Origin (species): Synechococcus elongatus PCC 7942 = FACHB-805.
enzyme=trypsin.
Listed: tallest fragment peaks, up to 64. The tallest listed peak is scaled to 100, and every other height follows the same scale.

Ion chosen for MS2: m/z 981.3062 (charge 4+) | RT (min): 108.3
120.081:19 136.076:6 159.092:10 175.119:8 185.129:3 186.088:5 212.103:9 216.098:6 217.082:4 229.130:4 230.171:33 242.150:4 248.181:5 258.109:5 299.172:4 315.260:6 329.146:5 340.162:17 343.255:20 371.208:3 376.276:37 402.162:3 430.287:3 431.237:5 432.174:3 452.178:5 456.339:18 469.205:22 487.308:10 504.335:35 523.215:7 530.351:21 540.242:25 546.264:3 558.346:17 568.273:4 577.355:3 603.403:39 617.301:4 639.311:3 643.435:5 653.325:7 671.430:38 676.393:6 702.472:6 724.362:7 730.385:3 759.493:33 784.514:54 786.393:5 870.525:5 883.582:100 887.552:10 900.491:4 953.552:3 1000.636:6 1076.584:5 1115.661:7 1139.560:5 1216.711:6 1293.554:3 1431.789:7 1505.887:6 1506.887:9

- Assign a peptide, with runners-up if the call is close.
  [+229.1629]-SLGALIVPNQEAIALWASEQGISQTDLQGVVQK[+229.1629], 0.90

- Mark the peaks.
  159.092 -> immonium W, 185.129 -> int(AL), 186.088 -> int(QG), 212.103 -> int(PN), 216.098 -> int(SQ), 217.082 -> int(SE), 230.171 -> cleaved tag, 242.150 -> int(LQ), 258.109 -> int(QE), 299.172 -> int(QGI), 329.146 -> int(QEA), 340.162 -> int(PNQ), 371.208 -> int(ALW), 376.276 -> y1, 402.162 -> int(SEQG), 430.287 -> b2, 432.174 -> int(SQTD), 469.205 -> int(PNQE), 487.308 -> b3, 504.335 -> y2, 530.351 -> a4, 540.242 -> int(PNQEA), 558.346 -> b4, 603.403 -> y3, 643.435 -> a5, 653.325 -> int(PNQEAI), 671.430 -> b5, 702.472 -> y4, 759.493 -> y5, 784.514 -> b6, 870.525 -> y6-NH3, 883.582 -> b7, 887.552 -> y6, 1000.636 -> y7, 1115.661 -> y8, 1216.711 -> y9, 1431.789 -> y11

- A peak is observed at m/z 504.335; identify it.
  Ion y2 is the peak at m/z 504.335: the last 2 residues (QK), charge 1+.

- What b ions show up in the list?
  b2, b3, b4, b5, b6 and b7.

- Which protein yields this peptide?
  Long-chain-fatty-acid CoA ligase (Synpcc7942_0918, Q31PS1), residues 551 to 583 (other genes whose proteins hold it: 1).